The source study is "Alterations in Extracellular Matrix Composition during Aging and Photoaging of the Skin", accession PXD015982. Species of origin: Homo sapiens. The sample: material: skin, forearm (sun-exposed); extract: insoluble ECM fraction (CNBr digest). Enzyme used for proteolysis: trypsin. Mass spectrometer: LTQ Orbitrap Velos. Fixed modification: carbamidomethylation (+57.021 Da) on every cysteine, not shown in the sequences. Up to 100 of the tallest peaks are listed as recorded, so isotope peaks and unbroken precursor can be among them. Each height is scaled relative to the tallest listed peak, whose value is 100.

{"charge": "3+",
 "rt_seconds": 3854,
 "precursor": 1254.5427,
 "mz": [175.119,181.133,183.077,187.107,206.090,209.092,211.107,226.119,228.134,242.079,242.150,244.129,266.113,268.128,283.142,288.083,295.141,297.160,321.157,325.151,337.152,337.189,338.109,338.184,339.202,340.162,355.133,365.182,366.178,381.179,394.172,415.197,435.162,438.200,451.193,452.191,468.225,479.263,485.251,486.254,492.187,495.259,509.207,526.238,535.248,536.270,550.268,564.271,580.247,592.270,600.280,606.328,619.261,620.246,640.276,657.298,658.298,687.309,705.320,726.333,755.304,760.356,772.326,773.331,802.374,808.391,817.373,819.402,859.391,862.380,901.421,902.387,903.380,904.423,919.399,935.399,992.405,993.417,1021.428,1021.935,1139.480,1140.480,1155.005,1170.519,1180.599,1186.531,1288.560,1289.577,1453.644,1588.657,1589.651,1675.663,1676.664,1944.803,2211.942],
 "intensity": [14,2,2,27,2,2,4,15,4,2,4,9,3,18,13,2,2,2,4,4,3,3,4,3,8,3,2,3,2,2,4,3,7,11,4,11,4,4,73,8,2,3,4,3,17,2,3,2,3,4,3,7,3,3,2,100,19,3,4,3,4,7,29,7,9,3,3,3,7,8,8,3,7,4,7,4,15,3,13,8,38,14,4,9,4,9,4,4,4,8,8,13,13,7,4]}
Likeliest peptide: GPQGH[+15.9949]QGP[+15.9949]AGPP[+15.9949]GP[+15.9949]PGPP[+15.9949]GPP[+15.9949]GVSGGGYDFGYDGDFYR
Match confidence: very weak
Lower-ranked matches: GP[+15.9949]QGHQGP[+15.9949]AGPP[+15.9949]GP[+15.9949]PGPP[+15.9949]GPP[+15.9949]GVSGGGYDFGYDGDFYR, very weak
Precursor neutral mass: 3760.606 Da
Fragment annotation under the best match: 175.12 (y1+) | 187.11 (int. VS) | 211.11 (int. PP[+15.9949]) | 226.12 (int. PQ) | 244.13 (int. GVS) | 266.11 (b3-NH3+) | 268.13 (int. GPP[+15.9949]) | 283.14 (b3+) | 288.08 (int. DGD) | 321.16 (y2-NH3+) | 325.15 (int. GPP[+15.9949]G) | 338.18 (y2+) | 340.16 (b4+) | 365.18 (int. P[+15.9949]PGP) | 381.18 (int. PP[+15.9949]GP[+15.9949]) | 438.20 (int. P[+15.9949]GP[+15.9949]PG) | 451.19 (b10-H2O++) | 452.19 (int. H[+15.9949]QGP[+15.9949]) | 468.23 (y3-NH3+) | 485.25 (y3+) | 486.25 (y3+ M+1) | 535.25 (int. PP[+15.9949]GP[+15.9949]PG) | 600.28 (y4+) | 640.28 (y5-NH3+) | 657.30 (y5+) | 658.30 (y5+ M+1) | 755.30 (y6-NH3+) | 772.33 (y6+) | 773.33 (y6+ M+1) | 862.38 (b9+) | 902.39 (b10-NH3+) | 919.40 (b10+) | 935.40 (y7+) | 992.41 (y8+) | 1021.43 (y19++) | 1021.94 (y19++ M+1) | 1139.48 (y9+) | 1140.48 (y9+ M+1) | 1155.01 (y22++) | 1186.53 (b13+) | 1288.56 (y25++) | 1453.64 (b16+) | 1588.66 (y14+) | 1589.65 (y14+ M+1) | 1675.66 (y15+) | 1676.66 (y15+ M+1) | 1944.80 (y18+) | 2211.94 (y21+)